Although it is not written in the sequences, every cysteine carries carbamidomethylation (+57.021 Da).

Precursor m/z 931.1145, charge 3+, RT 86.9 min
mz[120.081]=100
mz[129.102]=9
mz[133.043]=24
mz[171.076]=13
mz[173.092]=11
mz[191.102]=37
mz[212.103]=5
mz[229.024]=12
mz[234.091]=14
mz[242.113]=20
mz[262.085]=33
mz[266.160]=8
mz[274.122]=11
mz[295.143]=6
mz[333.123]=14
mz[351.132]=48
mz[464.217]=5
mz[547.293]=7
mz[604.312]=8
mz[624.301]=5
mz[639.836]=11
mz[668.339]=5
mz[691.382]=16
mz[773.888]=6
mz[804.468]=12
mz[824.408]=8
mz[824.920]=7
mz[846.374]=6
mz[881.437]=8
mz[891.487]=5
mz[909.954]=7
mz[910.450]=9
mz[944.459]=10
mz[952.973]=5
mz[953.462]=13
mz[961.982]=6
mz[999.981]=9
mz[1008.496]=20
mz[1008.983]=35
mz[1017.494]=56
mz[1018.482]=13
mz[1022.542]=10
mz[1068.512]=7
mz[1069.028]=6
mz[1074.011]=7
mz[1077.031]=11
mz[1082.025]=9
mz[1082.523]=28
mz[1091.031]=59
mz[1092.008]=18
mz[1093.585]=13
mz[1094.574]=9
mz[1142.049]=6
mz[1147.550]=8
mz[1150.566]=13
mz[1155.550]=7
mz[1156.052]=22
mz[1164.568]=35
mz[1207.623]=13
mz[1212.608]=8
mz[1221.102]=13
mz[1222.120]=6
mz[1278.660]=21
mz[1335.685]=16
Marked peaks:
  191.102 y2
  351.132 y3
  464.217 y4
  266.160 b2
  691.382 b7
  804.468 b8
  891.487 b9
  1022.542 b10
  1093.585 b11
  547.293 b11²⁺
  1207.623 b12
  604.312 b12²⁺
  1278.660 b13
  639.836 b13²⁺
  1335.685 b14
  668.339 b14²⁺
  773.888 b16²⁺
  824.408 b17²⁺
  881.437 b18²⁺
  909.954 b19²⁺
  953.462 b20²⁺
  1017.494 b21²⁺
  1091.031 b22²⁺
  1164.568 b23²⁺
  1221.102 b24²⁺
  173.092 y2-H2O
  333.123 y3-H2O
  944.459 b20-H2O²⁺
  1008.496 b21-H2O²⁺
  1008.983 b21-NH3²⁺
  1082.025 b22-H2O²⁺
  1082.523 b22-NH3²⁺
  1155.550 b23-H2O²⁺
  1156.052 b23-NH3²⁺
  1212.608 b24-NH3²⁺
  212.103 internal-PN
  234.091 internal-CT-CO
  262.085 internal-CT
  274.122 internal-IC
  295.143 internal-FF
  120.081 immonium F
  133.043 immonium C(cam)
  910.450 b19²⁺ 13C
Interpretation: KHTGPGILSMANAGPNTNGSQFFICTA (confident)
Modified residues: only the fixed ones | Calculated mass: 2790.3218 Da | Precursor mass error: -0.0 ppm | Matched intensity: 81% | Cleavages seen: 19 of 26 | Taxon: Homo sapiens | Measured neutral mass: 2790.322 Da

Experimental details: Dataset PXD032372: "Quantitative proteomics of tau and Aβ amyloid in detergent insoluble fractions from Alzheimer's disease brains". Sample: Homo sapiens. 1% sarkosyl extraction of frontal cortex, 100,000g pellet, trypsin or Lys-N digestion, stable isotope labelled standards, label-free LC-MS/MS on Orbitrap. Sample details: material: frontal cortex; clinical group: Alzheimer's disease. Peptides were generated by digestion with Lys-N. Instrument and fragmentation method: Orbitrap Eclipse, HCD.